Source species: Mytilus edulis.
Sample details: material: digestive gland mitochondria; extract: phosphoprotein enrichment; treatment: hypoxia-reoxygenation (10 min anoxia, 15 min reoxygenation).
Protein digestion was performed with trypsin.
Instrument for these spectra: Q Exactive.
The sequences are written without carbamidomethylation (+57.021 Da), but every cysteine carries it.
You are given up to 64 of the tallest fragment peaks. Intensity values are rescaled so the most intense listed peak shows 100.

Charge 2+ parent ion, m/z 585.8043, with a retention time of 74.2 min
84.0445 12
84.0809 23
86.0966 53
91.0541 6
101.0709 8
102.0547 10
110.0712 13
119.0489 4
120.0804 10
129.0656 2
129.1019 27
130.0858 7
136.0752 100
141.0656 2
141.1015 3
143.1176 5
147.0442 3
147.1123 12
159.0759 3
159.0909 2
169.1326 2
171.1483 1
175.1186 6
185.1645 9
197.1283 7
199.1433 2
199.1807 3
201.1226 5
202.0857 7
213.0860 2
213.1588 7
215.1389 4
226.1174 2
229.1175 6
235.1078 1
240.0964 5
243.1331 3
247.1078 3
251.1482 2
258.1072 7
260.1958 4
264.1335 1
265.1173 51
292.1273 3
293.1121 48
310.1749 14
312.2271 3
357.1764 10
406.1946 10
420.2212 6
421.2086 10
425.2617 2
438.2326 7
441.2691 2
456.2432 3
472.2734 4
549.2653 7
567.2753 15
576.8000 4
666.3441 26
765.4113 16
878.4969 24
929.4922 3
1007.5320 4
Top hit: YELVVEQYK
Probability correct: 0.99
Mods: none; Molecular formula: C55H83N11O17; Calculated mass: 1169.5968 Da; Mass error: -2.4 ppm; Bond coverage: 8 of 8; Source protein: Uncharacterized protein (MEDL_5060, A0A8S3Q620); Location: 290-298; Protein's organism: Mytilus edulis; Order taken from the database: none
What each peak is: 147.1123 (y1), 310.1749 (y2), 438.2326 (y3), 567.2753 (y4), 666.3441 (y5), 765.4113 (y6), 878.4969 (y7), 1007.5320 (y8), 293.1121 (b2), 406.1946 (b3), 129.1019 (y1-H2O), 130.0858 (y1-NH3), 420.2212 (y3-H2O), 421.2086 (y3-NH3), 549.2653 (y4-H2O), 265.1173 (a2), 576.8000 (p-H2O²⁺), 171.1483 (internal VV-CO), 185.1645 (internal LV-CO), 199.1433 (internal VV), 201.1226 (internal VE-CO), 213.1588 (internal LV), 215.1389 (internal EL-CO), 229.1175 (internal VE), 240.0964 (internal EQ-H2O), 243.1331 (internal EL), 258.1072 (internal EQ), 264.1335 (internal QY-CO), 292.1273 (internal QY), 312.2271 (internal LVV), 357.1764 (internal VEQ), 441.2691 (internal ELVV), 456.2432 (internal VVEQ), 84.0445 (immonium E-H2O), 84.0809 (immonium K-NH3), 86.0966 (immonium L/I), 101.0709 (immonium Q), 102.0547 (immonium E), 136.0752 (immonium Y)